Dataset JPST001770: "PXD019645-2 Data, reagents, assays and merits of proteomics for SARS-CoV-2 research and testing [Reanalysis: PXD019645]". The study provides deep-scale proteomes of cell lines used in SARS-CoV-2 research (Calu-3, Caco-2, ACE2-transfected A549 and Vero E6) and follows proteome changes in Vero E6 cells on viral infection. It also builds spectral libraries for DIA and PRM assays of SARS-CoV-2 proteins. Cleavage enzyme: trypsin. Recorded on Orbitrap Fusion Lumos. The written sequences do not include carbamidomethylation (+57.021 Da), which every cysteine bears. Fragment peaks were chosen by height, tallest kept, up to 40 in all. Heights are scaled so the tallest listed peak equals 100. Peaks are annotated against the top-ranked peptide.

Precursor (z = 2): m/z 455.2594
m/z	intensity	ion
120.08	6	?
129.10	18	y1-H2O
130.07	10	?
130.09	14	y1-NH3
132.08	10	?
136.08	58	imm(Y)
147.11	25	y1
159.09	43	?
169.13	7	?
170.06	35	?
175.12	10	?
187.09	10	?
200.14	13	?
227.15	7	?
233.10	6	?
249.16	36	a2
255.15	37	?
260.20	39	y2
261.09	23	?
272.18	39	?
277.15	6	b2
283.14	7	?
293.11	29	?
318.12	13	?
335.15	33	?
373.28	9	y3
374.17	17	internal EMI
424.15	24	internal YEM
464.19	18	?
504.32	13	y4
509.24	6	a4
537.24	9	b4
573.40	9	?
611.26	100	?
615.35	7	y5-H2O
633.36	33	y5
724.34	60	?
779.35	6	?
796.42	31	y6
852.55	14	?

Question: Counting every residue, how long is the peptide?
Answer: 7 residues long.

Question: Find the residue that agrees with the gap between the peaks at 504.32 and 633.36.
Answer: The peaks are 129.04 apart, matching glutamate (E) with residue mass 129.04.

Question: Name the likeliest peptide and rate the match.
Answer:
- LYEMILK (confident, 99%)

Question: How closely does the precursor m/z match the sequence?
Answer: That is an error of +0.1 ppm, since the calculated m/z is 455.2593.